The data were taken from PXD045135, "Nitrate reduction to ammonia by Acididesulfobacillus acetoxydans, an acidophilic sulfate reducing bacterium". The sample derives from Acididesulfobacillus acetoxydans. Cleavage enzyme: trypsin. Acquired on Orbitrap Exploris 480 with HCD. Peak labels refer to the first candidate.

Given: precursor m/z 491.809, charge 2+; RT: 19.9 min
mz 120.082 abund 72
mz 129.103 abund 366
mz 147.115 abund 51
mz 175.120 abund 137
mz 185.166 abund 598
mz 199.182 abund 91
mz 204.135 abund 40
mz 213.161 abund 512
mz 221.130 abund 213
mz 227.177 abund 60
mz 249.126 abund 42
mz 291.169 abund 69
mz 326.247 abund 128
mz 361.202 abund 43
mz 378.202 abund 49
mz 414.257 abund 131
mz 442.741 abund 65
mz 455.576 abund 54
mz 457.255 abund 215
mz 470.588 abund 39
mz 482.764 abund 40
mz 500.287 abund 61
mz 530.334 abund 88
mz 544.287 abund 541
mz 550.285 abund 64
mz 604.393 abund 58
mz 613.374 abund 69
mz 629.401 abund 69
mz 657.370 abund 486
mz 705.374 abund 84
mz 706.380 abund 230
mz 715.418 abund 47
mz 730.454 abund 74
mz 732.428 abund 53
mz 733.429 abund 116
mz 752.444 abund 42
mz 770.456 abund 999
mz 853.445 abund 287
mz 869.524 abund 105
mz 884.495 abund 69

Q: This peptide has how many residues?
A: 9 amino acid residues.

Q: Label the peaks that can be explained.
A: y(1) (175.12) | a(2) (185.17) | internal LL-CO (199.18) | b(2) (213.16) | internal LL (227.18) | b(3) (326.25) | y(4) (457.26) | y(5) (544.29) | y(6) (657.37) | y(7)-H2O (752.44) | y(7) (770.46) | y(8) (869.52)

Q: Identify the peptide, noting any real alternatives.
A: IVLLSPQGR, probability 99%

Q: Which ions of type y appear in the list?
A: y1, y4, y5, y6, y7 and y8.

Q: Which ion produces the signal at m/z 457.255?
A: The peak at m/z 457.255 belongs to y(4), i.e. the last 4 residues (PQGR), charge 1+.